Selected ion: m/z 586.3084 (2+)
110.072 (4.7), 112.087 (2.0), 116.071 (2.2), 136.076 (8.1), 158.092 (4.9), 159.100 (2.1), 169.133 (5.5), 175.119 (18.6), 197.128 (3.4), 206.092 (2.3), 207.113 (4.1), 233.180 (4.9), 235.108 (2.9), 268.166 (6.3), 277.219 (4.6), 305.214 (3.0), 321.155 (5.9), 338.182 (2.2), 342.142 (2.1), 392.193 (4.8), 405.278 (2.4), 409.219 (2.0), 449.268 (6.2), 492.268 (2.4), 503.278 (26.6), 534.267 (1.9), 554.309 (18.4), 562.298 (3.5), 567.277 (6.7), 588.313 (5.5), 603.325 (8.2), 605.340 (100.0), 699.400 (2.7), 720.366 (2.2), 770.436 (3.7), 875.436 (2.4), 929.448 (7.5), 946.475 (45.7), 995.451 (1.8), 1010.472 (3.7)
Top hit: [TMTpro]-M[Oxidation]DPVAYR
How sure: very high
Other candidates: none close
Mods: a TMTpro tag on the N-terminus and oxidation on M1; Chemical formula: C45[13C]7H83N11[15N]2O15S; Theoretical neutral mass: 1170.6028 Da; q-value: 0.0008; Protein: Glutamine--tRNA ligase (QARS1, P47897); Residues: 413-419
What each peak is:
110.072 (4.7) = n/a, 112.087 (2.0) = R-NH3 immonium, 116.071 (2.2) = n/a, 136.076 (8.1) = Y immonium, 158.092 (4.9) = y1-NH3, 159.100 (2.1) = n/a, 169.133 (5.5) = internal-PV-CO, 175.119 (18.6) = y1, 197.128 (3.4) = internal-PV, 206.092 (2.3) = n/a, 207.113 (4.1) = internal-AY-CO, 233.180 (4.9) = n/a, 235.108 (2.9) = internal-AY, 268.166 (6.3) = internal-PVA, 277.219 (4.6) = n/a, 305.214 (3.0) = intact tag, 321.155 (5.9) = y2-NH3, 338.182 (2.2) = y2, 342.142 (2.1) = n/a, 392.193 (4.8) = y3-NH3, 405.278 (2.4) = n/a, 409.219 (2.0) = y3, 449.268 (6.2) = n/a, 492.268 (2.4) = n/a, 503.278 (26.6) = b2-CH4SO, 534.267 (1.9) = n/a, 554.309 (18.4) = precursor-CH4SO 2+, 562.298 (3.5) = n/a, 567.277 (6.7) = b2, 588.313 (5.5) = y5-NH3, 603.325 (8.2) = n/a, 605.340 (100.0) = y5, 699.400 (2.7) = b4-CH4SO, 720.366 (2.2) = y6, 770.436 (3.7) = b5-CH4SO, 875.436 (2.4) = n/a, 929.448 (7.5) = n/a, 946.475 (45.7) = n/a, 995.451 (1.8) = n/a, 1010.472 (3.7) = n/a

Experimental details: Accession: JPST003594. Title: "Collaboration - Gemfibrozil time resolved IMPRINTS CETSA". The biological material was derived from Homo sapiens. Recorded for this sample: strain: PC3; fraction: 7. Enzyme: trypsin. Fragmentation was carried out by HCD, with Q Exactive as the instrument.